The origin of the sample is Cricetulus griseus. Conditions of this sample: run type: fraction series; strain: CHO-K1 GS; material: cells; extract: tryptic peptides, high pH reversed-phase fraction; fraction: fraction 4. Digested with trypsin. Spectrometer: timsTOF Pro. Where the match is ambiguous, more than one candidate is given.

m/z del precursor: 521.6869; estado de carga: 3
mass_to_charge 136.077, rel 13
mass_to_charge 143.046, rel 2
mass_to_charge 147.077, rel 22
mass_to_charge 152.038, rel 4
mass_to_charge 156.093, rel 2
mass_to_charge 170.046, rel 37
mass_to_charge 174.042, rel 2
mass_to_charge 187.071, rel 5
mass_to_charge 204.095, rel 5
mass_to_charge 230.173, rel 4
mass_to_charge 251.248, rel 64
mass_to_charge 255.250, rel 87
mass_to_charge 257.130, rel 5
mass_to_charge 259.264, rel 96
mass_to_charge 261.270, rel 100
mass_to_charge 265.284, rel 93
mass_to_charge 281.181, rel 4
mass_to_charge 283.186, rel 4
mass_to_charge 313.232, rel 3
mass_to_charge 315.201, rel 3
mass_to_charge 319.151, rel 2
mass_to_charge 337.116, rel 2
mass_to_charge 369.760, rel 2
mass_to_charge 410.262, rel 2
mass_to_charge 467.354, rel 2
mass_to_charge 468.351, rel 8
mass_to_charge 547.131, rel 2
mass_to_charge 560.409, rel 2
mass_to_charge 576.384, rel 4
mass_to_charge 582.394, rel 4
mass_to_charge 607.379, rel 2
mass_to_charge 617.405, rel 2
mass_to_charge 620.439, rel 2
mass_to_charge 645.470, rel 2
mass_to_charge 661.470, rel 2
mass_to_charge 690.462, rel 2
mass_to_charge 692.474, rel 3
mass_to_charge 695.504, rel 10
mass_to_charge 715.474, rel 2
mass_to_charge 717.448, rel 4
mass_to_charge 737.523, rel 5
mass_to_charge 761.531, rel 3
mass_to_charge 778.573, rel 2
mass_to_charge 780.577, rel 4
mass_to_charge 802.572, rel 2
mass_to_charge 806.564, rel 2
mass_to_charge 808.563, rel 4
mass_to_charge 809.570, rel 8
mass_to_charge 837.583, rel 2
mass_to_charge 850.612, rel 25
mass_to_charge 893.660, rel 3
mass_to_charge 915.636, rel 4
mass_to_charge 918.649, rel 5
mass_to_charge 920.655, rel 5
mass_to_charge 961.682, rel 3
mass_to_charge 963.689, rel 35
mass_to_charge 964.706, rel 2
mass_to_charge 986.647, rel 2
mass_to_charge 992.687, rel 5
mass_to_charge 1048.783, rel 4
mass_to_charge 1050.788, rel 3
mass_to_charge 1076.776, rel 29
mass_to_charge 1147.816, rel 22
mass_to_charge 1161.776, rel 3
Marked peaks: 147.08 is y(1); 737.52 is b(1); 850.61 is b(2); 963.69 is b(3); 1076.78 is b(4); 1147.82 is b(5); 187.07 is y(2)-NH3; 1048.78 is a(4)
Top hit: (tmtpro)-K(tmtpro)LLLAIVGQ (confidence 99%)
PTMs: a TMTpro tag on the N-terminus and a TMTpro tag on K1; Elemental formula: C61[13C]14H133N13[15N]4O17; Mass error: -1.8 ppm; Bond coverage: 6 of 8; Neutral mass: 1562.039 Da